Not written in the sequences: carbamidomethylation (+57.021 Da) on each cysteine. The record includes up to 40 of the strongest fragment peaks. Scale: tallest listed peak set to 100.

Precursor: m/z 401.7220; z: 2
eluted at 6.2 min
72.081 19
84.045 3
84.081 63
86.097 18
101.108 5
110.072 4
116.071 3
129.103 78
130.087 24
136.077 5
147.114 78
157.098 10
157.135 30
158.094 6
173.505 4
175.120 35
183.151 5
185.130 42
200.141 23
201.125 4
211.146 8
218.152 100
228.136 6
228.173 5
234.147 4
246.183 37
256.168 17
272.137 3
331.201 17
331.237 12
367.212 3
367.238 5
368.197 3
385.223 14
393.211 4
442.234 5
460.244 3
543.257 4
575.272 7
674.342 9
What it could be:
* KVDEPSK (99%)
Mods: none
Chemical formula: C34H59N9O13
Cleavages seen: 6 of 6
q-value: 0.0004
Protein match: Mannose-1-phosphate guanyltransferase (PSA1, P41940)
Organism: Saccharomyces cerevisiae
Measured neutral mass: 801.429 Da
Order not shown by the fragments: none
Matched peaks:
129.10 → y1-H2O
147.11 → y1
84.08 → imm. K-NH3
130.09 → y1-NH3
72.08 → imm. V
331.20 → y3
674.34 → y6
211.15 → b2-NH3
575.27 → y5
442.23 → y4-H2O
228.17 → b2
101.11 → a1
393.21 → precursor-NH3++
234.15 → y2
84.05 → imm. E-H2O
460.24 → y4

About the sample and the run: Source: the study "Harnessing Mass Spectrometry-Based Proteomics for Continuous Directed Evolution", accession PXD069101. The analysed material came from Saccharomyces cerevisiae. Sample details: method: nano C18 LC, Orbitrap Fusion DDA, label-free. Protein digestion was performed with trypsin. The fragments were produced by HCD.